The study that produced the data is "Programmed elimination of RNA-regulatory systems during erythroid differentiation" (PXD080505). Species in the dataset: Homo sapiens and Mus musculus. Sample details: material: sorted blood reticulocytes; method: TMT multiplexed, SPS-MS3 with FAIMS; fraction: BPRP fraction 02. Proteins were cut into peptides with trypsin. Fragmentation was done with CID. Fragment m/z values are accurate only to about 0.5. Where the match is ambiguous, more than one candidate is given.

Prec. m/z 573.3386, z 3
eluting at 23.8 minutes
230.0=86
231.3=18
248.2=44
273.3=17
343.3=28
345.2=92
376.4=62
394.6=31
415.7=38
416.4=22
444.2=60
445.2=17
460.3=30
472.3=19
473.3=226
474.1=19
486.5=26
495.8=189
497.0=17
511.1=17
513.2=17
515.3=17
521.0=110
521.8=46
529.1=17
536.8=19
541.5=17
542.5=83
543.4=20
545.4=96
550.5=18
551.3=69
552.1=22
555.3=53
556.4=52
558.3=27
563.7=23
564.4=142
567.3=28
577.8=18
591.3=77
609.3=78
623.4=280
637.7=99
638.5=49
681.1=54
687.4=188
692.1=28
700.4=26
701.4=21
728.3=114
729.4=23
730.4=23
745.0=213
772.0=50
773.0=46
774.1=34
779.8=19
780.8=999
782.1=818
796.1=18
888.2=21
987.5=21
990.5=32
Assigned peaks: 473.3: y2, 495.8: y4(2+), 564.4: y5(2+), 637.7: y6(2+), 687.4: y7(2+), 345.2: b1, 444.2: b2, 591.3: b3, 728.3: b4, 623.4: b6(2+), 445.2: b2 iso1, 474.1: y2 iso1, 729.4: b4 iso1
Best match: [+229.1629]-DVFHC[+57.0215]K[+229.1629]PK[+229.1629] - 99%
Error: -0.8 ppm | Explained intensity: 29% | Bonds covered: 5 of 7 | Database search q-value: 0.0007 | Neutral mass: 1716.994 Da